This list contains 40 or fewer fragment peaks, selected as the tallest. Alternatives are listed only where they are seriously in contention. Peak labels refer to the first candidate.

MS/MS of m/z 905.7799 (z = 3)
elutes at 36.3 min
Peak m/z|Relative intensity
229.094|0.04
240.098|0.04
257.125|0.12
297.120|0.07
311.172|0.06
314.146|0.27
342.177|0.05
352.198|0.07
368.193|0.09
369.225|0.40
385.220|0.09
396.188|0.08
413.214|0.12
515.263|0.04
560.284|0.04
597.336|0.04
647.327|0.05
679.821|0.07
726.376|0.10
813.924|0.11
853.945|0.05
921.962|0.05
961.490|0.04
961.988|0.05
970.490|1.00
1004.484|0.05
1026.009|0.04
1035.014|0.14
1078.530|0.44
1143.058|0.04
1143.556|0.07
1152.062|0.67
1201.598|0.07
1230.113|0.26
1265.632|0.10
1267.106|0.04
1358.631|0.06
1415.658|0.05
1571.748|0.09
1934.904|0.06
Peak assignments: 970.490 = y18^2; 1152.062 = y21^2; 1078.530 = y20^2; 369.225 = y3; 314.146 = b4; 1230.113 = y23^2; 1035.014 = y19^2; 413.214 = b5; 257.125 = b3; 813.924 = y15^2; 726.376 = y6; 1265.632 = y24^2; 385.220 = a5; 396.188 = b5-NH3; 297.120 = b4-NH3; 1201.598 = y22^2; 1143.556 = y21-NH3^2; 352.198 = y3-NH3; 961.988 = y18-H2O^2 M+1; 921.962 = y17^2; 240.098 = b3-NH3; 1026.009 = y19-H2O^2; 560.284 = b6; 1143.058 = y21-H2O^2; 597.336 = y5; 961.490 = y18-H2O^2
Best match: NAAGVFSEPSESTGAITVRDEVEPPR (prob. 90%)
Modified residues: none | Calculated monoisotopic mass: 2714.3148 Da | Bond coverage: 12 of 25 | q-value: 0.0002 | Observed mass: 2714.318 Da | Stretches of unproven order: N1-A2, S10-E11, S12-D20, V22-E23, P24-R26

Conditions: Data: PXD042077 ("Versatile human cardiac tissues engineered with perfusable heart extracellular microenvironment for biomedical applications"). Source species: Sus scrofa domesticus. Decellularized porcine heart extracellular matrix (HEM) hydrogel, used as a scaffold for engineered human cardiac tissues, was profiled by bottom-up proteomics. The design tests reproducibility across production batches from one donor (A#1–A#3) and across different donor hearts (A, B, C). Recorded for this sample: material: decellularized heart extracellular matrix hydrogel. Cleaved with trypsin. The mass spectrometer used was Q Exactive HF, with HCD as the fragmentation method.